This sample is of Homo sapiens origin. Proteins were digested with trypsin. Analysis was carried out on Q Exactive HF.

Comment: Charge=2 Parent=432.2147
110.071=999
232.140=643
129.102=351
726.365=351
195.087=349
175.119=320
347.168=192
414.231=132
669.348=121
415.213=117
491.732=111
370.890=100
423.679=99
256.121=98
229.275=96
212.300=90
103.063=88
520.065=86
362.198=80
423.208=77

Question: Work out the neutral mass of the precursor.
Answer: 862.415 Da, found by subtracting 1.00728 from the m/z and multiplying the difference by 2.

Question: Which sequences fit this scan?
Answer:
- HGGHKN(+0.98)GR: very high

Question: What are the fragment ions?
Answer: 110.071 (imm H); 175.119 (y1); 195.087 (b2); 232.140 (y2); 347.168 (y3); 423.208 (precursor-H2O^2); 669.348 (y6); 726.365 (y7)

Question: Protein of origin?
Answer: Aspartyl/asparaginyl beta-hydroxylase (ASPH, Q12797), residues 38 to 45.

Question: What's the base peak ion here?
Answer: The peak at m/z 110.071 comes from imm H, that is, the immonium ion of histidine.

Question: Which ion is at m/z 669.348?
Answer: m/z 669.348 is due to y6, that is, the last 6 residues (GHKNGR), charge 1+.